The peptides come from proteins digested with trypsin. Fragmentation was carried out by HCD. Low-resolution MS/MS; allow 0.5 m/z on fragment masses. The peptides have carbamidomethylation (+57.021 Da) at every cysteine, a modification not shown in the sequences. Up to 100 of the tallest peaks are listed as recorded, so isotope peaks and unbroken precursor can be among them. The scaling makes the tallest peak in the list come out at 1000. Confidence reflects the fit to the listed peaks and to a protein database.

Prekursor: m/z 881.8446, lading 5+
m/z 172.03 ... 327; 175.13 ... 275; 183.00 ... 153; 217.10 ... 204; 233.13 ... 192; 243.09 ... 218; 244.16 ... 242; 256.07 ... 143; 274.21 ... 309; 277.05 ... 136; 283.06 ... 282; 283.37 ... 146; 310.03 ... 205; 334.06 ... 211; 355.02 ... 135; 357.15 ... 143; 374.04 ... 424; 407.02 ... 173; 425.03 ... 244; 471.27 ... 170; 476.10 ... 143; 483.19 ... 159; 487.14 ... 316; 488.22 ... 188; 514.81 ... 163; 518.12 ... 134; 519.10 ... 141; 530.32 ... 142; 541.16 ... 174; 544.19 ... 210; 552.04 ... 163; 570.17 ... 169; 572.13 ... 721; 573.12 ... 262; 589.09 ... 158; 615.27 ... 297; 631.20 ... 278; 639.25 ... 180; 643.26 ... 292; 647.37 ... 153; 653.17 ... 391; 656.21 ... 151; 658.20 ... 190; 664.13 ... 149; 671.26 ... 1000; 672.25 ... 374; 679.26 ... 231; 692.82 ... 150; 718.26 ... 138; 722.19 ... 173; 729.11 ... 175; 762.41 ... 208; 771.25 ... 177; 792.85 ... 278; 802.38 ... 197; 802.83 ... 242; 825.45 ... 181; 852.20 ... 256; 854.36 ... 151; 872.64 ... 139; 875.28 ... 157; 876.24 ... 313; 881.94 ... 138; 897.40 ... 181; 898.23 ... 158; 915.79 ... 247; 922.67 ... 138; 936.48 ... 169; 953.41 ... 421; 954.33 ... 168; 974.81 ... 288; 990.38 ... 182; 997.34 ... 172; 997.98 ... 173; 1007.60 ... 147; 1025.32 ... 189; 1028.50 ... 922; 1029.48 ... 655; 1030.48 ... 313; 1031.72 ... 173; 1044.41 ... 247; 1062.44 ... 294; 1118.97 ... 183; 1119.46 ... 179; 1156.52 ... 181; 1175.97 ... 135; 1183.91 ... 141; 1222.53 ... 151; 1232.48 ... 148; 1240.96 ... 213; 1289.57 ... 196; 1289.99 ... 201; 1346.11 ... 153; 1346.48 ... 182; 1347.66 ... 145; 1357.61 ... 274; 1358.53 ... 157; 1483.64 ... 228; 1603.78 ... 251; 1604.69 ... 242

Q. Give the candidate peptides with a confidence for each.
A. HTDAFVPGQPFELQFLVLENEYQVFVNSKPICQFAHR (confidence 99%)

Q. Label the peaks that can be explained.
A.
y(1) 175.13
y(8)^2+ 514.81
y(4) 530.32
a(5) 544.19
b(5) 572.13
b(5) M+1 573.12
a(6) 643.26
b(6)-H2O 653.17
y(5) 658.20
b(6) 671.26
b(6) M+1 672.25
y(13)^2+ 802.38
b(8) 825.45
b(9) 953.41
b(9) M+1 954.33
y(8) 1028.50
y(8) M+1 1029.48
y(18)^2+ 1118.97
y(9) 1156.52
y(21)^2+ 1289.57
y(22)^2+ 1346.48
y(11) 1357.61
y(11) M+1 1358.53
y(24)^2+ 1483.64
y(13) 1603.78